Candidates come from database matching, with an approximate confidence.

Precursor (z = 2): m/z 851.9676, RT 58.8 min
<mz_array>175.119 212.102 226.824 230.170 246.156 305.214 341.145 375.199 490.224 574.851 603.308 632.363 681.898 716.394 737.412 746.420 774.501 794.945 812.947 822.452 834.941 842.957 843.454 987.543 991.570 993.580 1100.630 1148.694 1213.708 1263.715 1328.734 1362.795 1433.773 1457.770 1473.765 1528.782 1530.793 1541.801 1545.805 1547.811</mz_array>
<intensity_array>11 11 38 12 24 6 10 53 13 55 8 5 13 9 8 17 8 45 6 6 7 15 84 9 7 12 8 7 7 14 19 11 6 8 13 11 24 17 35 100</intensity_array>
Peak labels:
m/z 843.454: precursor-NH3^2
m/z 574.851: y7^2
m/z 375.199: y3
m/z 794.945: y11^2
m/z 246.156: y2
m/z 1328.734: b9
m/z 746.420: y10^2
m/z 842.957: precursor-H2O^2
m/z 1263.715: y8
m/z 681.898: y9^2
m/z 490.224: y4
m/z 1362.795: y9
m/z 212.102: b2
m/z 175.119: y1
m/z 341.145: b3
m/z 987.543: b6
m/z 716.394: y6
m/z 774.501: internal-DK[TMTpro]LI
m/z 603.308: y5
m/z 1100.630: b7
m/z 1457.770: b10
m/z 737.412: y10-H2O^2
m/z 1213.708: b8
m/z 1148.694: y7
m/z 305.214: intact tag
m/z 632.363: y8^2
Call: NPEVDK[TMTpro]LIDEAR
Confidence: 99%
Other candidates: nothing close
Chemical formula: C67[13C]7H124N18[15N]2O25; Precursor error: -0.9 ppm; Matched intensity: 62%; Protein match: ABC-type Dipeptide transport protein, periplasmic (dppA, Q6MQU9); Protein positions: 466-477; Taxon: Bdellovibrio bacteriovorus; Precursor neutral mass: 1701.921 Da; Stretches of unproven order: none

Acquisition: Proteins were digested with trypsin. Acquired on Orbitrap Fusion Lumos.